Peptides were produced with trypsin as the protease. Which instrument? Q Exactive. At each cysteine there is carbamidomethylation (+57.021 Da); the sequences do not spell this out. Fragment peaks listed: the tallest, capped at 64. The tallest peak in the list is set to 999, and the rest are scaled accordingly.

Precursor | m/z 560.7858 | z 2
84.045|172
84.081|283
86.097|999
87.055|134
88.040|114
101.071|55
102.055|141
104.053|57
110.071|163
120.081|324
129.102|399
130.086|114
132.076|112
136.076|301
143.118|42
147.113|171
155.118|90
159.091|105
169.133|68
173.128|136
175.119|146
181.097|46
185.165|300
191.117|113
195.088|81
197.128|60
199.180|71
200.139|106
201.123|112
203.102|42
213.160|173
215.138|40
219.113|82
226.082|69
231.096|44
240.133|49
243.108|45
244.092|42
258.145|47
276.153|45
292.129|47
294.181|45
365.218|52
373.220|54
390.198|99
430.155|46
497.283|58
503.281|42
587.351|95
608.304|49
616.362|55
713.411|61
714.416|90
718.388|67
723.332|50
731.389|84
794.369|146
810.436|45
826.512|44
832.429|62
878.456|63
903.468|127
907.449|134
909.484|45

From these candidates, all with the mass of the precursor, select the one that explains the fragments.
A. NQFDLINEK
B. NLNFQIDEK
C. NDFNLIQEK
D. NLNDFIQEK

NQFDLINEK, option A. Totals of matched b and y ions: 8 for A, 3 for B, 2 for C and 3 for D.

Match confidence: very high, 99%
Fragment assignments: 84.045 Imm-E-H2O | 84.081 Imm-K-NH3 | 86.097 Imm-L/I | 87.055 a(1) | 88.040 Imm-D | 101.071 Imm-Q | 102.055 Imm-E | 120.081 Imm-F | 129.102 y(1)-H2O | 130.086 y(1)-NH3 | 147.113 y(1) | 226.082 b(2)-NH3 | 243.108 b(2) | 258.145 y(2)-H2O | 276.153 y(2) | 390.198 y(3) | 503.281 y(4) | 616.362 y(5) | 731.389 y(6) | 878.456 y(7)
Another precursor seems to contribute: VLLADNEAFK, 2+, precursor 560.31. Ions: 213.160 b(2) | 294.181 y(2) | 365.218 y(3) | 608.304 y(5) | 723.332 y(6) | 794.369 y(7) | 907.449 y(8)